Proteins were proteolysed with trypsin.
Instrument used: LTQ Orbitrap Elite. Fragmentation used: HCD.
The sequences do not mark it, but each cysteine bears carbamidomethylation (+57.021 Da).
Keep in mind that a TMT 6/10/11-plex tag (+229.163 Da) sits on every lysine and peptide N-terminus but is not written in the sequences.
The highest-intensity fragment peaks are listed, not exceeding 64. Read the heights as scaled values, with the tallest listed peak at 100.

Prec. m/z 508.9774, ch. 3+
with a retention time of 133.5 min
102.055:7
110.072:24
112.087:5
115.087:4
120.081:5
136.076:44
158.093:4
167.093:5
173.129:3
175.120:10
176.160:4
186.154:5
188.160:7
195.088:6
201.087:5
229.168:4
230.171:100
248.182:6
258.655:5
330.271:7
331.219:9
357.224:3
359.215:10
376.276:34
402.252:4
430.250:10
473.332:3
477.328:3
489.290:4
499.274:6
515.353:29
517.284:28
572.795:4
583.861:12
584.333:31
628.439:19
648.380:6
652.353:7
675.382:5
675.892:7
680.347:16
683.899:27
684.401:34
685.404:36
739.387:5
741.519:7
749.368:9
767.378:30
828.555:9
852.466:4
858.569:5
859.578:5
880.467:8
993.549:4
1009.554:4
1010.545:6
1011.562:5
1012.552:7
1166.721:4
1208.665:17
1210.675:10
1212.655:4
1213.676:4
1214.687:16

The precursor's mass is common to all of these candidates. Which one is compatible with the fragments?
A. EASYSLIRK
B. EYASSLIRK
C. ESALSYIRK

Best fit: A
Ion matches (b and y): 10 for A, 8 for B and 7 for C.

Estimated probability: 0.99
Matched peaks:
| m/z | ion |
|---|---|
| 376.276 | y1 |
| 1166.721 | y8 |
| 583.861 | y8^2+ |
| 359.215 | b1 |
| 430.250 | b2 |
| 517.284 | b3 |
| 680.347 | b4 |
| 767.378 | b5 |
| 880.467 | b6 |
| 993.549 | b7 |
| 515.353 | y2-17 |
| 628.439 | y3-17 |
| 741.519 | y4-17 |
| 828.555 | y5-17 |
| 499.274 | b3-18 |
| 749.368 | b5-18 |
| 331.219 | a1 |
| 402.252 | a2 |
| 489.290 | a3 |
| 652.353 | a4 |
| 739.387 | a5 |
| 852.466 | a6 |
| 102.055 | Imm-E |
| 112.087 | Imm-R-17 |
| 136.076 | Imm-Y |
| 230.171 | tag ion |